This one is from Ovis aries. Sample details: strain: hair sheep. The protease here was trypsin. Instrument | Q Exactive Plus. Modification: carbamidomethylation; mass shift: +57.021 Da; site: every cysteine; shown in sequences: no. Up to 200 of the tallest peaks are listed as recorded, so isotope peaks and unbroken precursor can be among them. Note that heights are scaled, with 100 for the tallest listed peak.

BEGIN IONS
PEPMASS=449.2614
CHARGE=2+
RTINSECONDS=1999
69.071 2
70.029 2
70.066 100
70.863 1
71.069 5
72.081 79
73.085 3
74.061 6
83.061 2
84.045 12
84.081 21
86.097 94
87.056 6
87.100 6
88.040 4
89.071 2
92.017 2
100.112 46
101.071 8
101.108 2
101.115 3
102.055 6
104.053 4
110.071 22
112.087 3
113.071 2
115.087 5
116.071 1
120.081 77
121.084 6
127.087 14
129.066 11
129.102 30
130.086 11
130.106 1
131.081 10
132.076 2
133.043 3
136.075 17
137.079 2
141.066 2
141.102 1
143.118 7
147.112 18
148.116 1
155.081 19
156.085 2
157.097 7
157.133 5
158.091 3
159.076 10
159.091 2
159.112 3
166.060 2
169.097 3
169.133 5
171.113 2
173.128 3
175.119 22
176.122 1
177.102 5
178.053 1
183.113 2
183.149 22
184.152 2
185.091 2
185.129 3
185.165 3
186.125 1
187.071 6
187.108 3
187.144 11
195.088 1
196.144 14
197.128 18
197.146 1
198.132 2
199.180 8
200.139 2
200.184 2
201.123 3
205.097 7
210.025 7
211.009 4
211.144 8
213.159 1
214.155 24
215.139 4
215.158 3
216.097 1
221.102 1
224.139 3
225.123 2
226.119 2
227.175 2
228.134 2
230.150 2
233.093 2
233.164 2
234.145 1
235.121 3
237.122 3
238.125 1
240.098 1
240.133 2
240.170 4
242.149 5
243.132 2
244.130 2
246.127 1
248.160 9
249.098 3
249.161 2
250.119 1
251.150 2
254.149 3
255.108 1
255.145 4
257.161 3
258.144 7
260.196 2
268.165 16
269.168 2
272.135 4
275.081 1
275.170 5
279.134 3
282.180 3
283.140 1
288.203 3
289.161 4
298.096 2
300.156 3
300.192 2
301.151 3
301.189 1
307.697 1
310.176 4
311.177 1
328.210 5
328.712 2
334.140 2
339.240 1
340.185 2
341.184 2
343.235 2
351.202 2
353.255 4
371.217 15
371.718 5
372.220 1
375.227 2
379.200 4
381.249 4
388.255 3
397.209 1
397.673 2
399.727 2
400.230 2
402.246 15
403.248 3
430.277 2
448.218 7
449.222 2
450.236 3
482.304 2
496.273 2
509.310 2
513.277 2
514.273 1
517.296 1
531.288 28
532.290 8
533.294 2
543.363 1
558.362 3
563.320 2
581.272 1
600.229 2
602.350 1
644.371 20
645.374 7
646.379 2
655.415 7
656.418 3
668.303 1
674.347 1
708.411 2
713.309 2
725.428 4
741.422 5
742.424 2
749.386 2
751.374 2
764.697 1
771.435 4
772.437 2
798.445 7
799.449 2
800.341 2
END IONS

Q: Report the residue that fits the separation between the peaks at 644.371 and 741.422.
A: The step is 97.051; proline (P) has residue mass 97.053 and matches it.

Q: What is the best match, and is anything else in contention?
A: VGPLELNR - 0.99

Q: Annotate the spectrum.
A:
m/z 70.066: imm P
m/z 86.097: imm L/I
m/z 72.081: imm V
m/z 129.102: a2
m/z 531.288: y4
m/z 175.119: y1
m/z 644.371: y5
m/z 268.165: GPL internal
m/z 402.246: y3
m/z 371.217: y6^2+
m/z 84.045: imm E-H2O
m/z 532.290: y4 iso1
m/z 645.374: y5 iso1
m/z 798.445: y7
m/z 157.097: b2
m/z 87.100: imm L/I iso1
m/z 102.055: imm E
m/z 87.056: imm N
m/z 371.718: y6^2+ iso1
m/z 741.422: y6
m/z 71.069: imm P iso1
m/z 289.161: y2
m/z 272.135: y2-NH3
m/z 158.091: y1-NH3
m/z 73.085: imm V iso1
m/z 403.248: y3 iso1
m/z 112.087: imm R-NH3
m/z 254.149: b3
m/z 799.449: y7 iso1
m/z 340.185: PLE internal
m/z 269.168: GPL internal iso1
m/z 742.424: y6 iso1
m/z 513.277: y4-H2O
m/z 399.727: y7^2+
m/z 496.273: b5
m/z 533.294: y4 iso2
m/z 646.379: y5 iso2
m/z 400.230: y7^2+ iso1
m/z 372.220: y6^2+ iso2
m/z 176.122: y1 iso1
m/z 130.106: a2 iso1
m/z 397.209: GPLE internal

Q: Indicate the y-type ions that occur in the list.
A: y1, y2, y3, y4, y5, y6 and y7.

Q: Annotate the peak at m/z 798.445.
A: mz=798.445; ion=y7; description=the last 7 residues (GPLELNR), charge 1+

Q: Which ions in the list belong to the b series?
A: b2, b3 and b5.